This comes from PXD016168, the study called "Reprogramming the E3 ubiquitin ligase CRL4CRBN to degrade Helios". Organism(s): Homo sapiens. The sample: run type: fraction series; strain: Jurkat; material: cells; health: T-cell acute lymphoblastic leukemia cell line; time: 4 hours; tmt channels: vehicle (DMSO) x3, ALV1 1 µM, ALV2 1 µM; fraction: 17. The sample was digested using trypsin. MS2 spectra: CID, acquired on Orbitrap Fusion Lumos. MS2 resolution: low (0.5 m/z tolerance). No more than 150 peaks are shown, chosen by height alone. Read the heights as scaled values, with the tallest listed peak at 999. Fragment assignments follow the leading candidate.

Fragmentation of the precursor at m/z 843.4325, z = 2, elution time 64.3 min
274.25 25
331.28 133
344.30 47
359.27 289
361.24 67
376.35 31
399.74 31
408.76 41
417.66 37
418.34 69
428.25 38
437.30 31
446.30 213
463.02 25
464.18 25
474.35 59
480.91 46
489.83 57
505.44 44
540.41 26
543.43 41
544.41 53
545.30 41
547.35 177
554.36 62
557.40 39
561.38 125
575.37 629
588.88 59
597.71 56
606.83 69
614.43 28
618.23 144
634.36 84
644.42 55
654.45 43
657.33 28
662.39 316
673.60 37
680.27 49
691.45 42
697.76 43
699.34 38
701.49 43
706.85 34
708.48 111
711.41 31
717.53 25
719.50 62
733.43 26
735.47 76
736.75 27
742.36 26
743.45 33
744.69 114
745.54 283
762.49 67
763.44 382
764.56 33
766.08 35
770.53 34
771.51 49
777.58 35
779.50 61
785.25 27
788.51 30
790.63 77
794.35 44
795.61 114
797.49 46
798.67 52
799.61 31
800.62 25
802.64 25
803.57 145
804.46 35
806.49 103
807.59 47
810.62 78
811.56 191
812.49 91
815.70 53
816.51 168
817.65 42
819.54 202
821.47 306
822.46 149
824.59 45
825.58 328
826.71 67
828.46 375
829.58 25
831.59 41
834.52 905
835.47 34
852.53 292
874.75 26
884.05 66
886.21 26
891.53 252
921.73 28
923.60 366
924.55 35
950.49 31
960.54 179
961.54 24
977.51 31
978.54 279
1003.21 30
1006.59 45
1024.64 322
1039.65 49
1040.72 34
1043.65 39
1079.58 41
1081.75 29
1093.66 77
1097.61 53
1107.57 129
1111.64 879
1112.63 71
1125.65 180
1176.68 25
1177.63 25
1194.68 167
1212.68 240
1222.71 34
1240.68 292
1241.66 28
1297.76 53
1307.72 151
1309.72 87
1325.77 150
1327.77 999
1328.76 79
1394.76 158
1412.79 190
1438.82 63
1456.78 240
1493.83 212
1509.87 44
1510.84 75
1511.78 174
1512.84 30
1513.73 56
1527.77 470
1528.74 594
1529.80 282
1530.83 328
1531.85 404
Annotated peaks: y(2) +VR (274.25); y(3) +S (361.24); y(4) +L (474.35); y(5) +S (561.38); y(6) +F (708.48); y(7) +S (795.61); y(8) +G (852.53); y(9) +A (923.60); y(10) +T (1024.64); y(11) +S (1111.64); y(12) +E (1240.68); y(13) +S (1327.77); b(1) +(tmt)-E (359.27); b(2) +S (446.30); b(3) +E (575.37); b(4) +S (662.39); b(5) +T (763.44); b(7) +AG (891.53); b(8) +S (978.54); b(9) +F (1125.65); b(10) +S (1212.68); b(11) +L (1325.77); b(12) +S (1412.79); b(13) +V (1511.78); y(3)-NH3 (344.30); y(5)-H2O (543.43); y(5)-NH3 (544.41); y(6)-NH3 (691.45); y(7)-H2O (777.58); y(10)-H2O (1006.59); y(11)-H2O (1093.66); y(12)-H2O (1222.71); y(13)-H2O (1309.72); b(2)-H2O (428.25); b(3)-H2O (557.40); b(4)-H2O (644.42); b(5)-H2O (745.54); b(6)-H2O (816.51); b(8)-H2O (960.54); b(9)-H2O (1107.57); b(10)-H2O (1194.68); b(11)-H2O (1307.72); b(12)-H2O (1394.76); b(13)-H2O (1493.83); a(1) (331.28); a(2) (418.34); a(3) (547.35); a(4) (634.36); a(5) (735.47); a(6) (806.49); a(11) (1297.76); b(5) 13C (764.56); b(6)-H2O 13C (817.65); y(9) 13C (924.55); b(8)-H2O 13C (961.54); y(11) 13C (1112.63); y(12) 13C (1241.66); y(13) 13C (1328.76); b(13) 13C (1512.84)
Suggested sequence: (tmt)-ESESTAGSFSLSVR
Match probability: 99%
Mods: a TMT 6/10/11-plex tag on the N-terminus
Monoisotopic mass: 1684.8471 Da
Mass error: +2.0 ppm
Share of listed intensity explained: 55%
Bonds covered: 13 of 13
Taxon: Homo sapiens
Order not shown by the fragments: none